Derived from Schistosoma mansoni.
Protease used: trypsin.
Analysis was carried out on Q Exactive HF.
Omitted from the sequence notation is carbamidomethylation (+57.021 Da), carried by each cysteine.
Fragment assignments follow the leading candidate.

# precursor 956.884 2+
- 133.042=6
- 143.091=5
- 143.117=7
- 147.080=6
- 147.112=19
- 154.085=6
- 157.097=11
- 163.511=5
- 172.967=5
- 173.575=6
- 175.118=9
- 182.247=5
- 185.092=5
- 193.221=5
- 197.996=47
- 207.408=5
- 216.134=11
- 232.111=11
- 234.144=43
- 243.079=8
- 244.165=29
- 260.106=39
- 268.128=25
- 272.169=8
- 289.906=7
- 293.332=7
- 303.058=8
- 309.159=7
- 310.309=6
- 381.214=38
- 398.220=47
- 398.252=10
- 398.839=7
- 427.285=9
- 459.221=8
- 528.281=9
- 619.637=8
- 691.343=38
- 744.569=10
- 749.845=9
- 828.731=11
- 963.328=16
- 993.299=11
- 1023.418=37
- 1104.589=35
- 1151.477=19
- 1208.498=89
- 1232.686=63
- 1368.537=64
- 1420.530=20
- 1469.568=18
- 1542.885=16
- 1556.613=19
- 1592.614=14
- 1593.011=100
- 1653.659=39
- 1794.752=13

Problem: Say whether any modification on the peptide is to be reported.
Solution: Modifications to report: none.

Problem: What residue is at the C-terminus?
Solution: Lysine, written K.

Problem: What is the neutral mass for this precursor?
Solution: In daltons, 1911.753, from (m/z − 1.00728) × 2.

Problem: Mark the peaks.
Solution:
133.042	Imm-C(cam)
147.112	y(1)
157.097	int(PS-CO)
185.092	int(PS)
216.134	y(2)-H2O
232.111	a(2)
234.144	y(2)
260.106	b(2)
381.214	y(3)
528.281	y(4)
691.343	y(5)
1023.418	y(8)
1151.477	y(10)
1208.498	y(11)
1368.537	y(12)
1469.568	y(13)
1556.613	y(14)
1653.659	y(15)

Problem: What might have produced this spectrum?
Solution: VCPSTCGGAGCDYFFSK, confident

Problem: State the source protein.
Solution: Laminin beta chain-related (A0A5K4ERY9), residues 1371 to 1387; the same sequence is also encoded elsewhere (other genes: 1).

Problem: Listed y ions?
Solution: y1, y2, y3, y4, y5, y8, y10, y11, y12, y13, y14 and y15.

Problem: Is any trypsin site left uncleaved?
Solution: The peptide contains none.

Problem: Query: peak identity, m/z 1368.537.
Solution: The annotation at m/z 1368.537 is y(12), which stands for the last 12 residues (CGGAGCDYFFSK), charge 1+.